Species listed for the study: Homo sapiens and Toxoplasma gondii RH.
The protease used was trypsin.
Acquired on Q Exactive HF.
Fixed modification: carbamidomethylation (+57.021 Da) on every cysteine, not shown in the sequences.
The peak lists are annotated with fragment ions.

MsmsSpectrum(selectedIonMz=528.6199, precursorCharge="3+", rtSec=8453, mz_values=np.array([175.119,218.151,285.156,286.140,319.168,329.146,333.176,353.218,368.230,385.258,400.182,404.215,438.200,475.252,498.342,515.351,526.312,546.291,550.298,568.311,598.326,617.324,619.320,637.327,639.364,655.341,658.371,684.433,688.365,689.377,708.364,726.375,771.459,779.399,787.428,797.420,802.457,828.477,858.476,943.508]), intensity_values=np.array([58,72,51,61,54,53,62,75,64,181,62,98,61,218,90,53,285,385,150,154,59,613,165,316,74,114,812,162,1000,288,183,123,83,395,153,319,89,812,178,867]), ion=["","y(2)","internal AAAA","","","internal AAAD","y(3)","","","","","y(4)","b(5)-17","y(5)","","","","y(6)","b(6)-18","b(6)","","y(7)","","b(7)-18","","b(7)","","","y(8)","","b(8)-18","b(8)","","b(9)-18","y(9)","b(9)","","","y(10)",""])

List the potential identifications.
  QTPAGLSAAVAAAAADAK, almost certain, 99%

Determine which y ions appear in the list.
y2, y3, y4, y5, y6, y7, y8, y9 and y10.